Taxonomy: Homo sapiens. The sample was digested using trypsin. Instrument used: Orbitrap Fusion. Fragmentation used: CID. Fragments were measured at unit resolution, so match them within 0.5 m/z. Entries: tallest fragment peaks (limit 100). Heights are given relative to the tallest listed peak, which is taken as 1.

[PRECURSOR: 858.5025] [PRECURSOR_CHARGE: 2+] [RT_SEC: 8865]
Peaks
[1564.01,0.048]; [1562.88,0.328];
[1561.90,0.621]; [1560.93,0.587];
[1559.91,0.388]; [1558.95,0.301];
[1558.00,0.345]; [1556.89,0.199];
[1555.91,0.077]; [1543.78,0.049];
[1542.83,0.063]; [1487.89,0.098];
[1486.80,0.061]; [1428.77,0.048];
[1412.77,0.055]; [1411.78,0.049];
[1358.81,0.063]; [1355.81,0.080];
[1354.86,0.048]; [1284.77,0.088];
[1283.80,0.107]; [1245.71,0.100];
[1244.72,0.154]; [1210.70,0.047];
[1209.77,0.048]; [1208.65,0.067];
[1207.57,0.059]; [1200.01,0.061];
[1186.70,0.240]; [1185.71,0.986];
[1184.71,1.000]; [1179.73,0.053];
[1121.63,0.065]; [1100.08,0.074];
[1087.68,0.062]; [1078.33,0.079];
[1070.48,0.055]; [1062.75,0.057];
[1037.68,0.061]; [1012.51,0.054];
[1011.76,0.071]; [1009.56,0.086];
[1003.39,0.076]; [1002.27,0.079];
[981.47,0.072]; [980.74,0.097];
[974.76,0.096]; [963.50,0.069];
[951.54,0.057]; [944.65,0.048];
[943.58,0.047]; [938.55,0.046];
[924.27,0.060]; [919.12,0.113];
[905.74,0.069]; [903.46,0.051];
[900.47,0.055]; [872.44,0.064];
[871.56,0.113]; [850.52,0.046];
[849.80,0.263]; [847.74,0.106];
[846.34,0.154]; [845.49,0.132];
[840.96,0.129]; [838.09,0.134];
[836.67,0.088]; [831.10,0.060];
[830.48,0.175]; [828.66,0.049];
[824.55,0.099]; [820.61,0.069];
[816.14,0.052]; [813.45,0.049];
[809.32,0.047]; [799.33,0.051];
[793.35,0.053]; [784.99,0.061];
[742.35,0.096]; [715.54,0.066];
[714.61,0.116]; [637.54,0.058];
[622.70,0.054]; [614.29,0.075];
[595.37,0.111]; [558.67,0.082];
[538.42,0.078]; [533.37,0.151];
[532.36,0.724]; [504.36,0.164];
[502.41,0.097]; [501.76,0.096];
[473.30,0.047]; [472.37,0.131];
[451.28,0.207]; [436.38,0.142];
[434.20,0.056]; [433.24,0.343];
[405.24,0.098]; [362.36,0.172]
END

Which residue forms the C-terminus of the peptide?
It is arginine (R).

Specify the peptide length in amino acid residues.
The peptide is 13 residues long.

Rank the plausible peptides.
[+304.2071]-GAVPLEMLEIALR (confidence 99%)

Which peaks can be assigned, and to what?
1184.71 → y10+
532.36 → b3+
433.24 → b2+
849.80 → p-H2O++
362.36 → b1+
504.36 → a3+
1244.72 → b9+
533.37 → b3+ isotope
845.49 → y7+
472.37 → y4+
714.61 → y6+ or a5+
871.56 → b6+
1283.80 → y11+
1245.71 → b9+ isotope
405.24 → a2+
1284.77 → y11+ isotope
872.44 → b6+ isotope
434.20 → b2+ isotope
1428.77 → b11+
1354.86 → y12+
473.30 → y4+ isotope

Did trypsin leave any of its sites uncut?
Zero missed sites.